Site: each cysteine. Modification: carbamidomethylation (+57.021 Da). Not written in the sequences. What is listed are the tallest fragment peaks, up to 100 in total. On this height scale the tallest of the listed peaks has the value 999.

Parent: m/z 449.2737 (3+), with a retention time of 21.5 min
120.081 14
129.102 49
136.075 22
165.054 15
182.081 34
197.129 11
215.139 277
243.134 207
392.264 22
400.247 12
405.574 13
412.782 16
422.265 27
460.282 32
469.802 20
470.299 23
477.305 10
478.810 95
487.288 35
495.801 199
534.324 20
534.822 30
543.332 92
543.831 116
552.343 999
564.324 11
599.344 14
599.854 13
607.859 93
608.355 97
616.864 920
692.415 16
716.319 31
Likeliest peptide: IEIAARKKRNF
Assignment confidence: near certain, 99%
Molecular formula: C60H104N20O15 | Theoretical neutral mass: 1344.7990 Da | Mass error: +0.2 ppm | Bonds covered: 6 of 10 | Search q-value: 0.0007 | Protein: Heterogeneous nuclear ribonucleoprotein U (HNRNPU, Q00839) | Species: Homo sapiens
Assigned peaks: 552.343: y9²⁺, 616.864: y10²⁺, 215.139: a2, 243.134: b2, 495.801: y8²⁺, 543.831: y9-NH3²⁺, 608.355: y10-NH3²⁺, 607.859: y10-H2O²⁺, 487.288: y8-NH3²⁺, 460.282: y7²⁺, 692.415: y5, 120.081: Imm-F, 564.324: y4

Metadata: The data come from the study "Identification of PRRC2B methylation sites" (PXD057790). The sample was obtained from Homo sapiens. The study asks whether arginines in the RG-rich regions of the human RNA-binding protein PRRC2B are methylated. HA-tagged PRRC2B was immunoprecipitated from transfected HEK 293T cells, digested with chymotrypsin and analysed by LC-MS/MS to map methylated arginines. Sample conditions: strain: HEK 293T; extract: chymotrypsin digest. For digestion, chymotrypsin was used. Fragmentation was carried out by HCD, with Q Exactive as the instrument.